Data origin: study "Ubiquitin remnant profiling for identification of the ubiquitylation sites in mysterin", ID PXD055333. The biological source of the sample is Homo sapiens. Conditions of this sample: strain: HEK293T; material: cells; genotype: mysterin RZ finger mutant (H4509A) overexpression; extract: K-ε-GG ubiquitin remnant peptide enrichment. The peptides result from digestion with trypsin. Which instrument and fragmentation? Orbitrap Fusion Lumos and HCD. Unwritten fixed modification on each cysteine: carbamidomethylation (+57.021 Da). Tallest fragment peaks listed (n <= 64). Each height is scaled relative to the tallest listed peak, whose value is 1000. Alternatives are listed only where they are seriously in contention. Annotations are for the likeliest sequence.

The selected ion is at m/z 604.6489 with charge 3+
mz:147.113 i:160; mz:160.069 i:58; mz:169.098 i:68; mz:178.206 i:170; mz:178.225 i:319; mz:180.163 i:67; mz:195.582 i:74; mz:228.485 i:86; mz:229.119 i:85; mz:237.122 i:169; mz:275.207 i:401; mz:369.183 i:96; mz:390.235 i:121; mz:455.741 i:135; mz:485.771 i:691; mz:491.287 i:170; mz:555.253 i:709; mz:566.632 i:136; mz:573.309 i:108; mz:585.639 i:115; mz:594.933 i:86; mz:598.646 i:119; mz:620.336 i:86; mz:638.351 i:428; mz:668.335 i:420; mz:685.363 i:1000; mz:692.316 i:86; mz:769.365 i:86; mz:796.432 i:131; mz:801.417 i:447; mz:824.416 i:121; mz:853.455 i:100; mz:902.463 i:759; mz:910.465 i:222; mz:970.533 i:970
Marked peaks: y1 (147.11) | y2 (275.21) | y3 (390.24) | y4 (491.29) | y5 (638.35) | y6 (801.42) | y7 (902.46) | b3 (369.18) | b5 (555.25) | b6 (668.34) | b7 (910.47) | b7(2+) (455.74) | b12(2+) (769.37) | y5-H2O (620.34) | b13-H2O(2+) (824.42) | p-H2O(3+) (598.65) | DL internal (229.12)
Proposed sequence: RPDADLK(+114.04)TYFTDKK (99%)
Chemical formula: C80H126N22O26; Calculated monoisotopic mass: 1810.9214 Da; Error: +1.9 ppm; Share of listed intensity explained: 51%; From protein: Calnexin (CANX, P27824); Measured neutral mass: 1810.925 Da; Residues the ladder does not order: R1-D3, A4-D5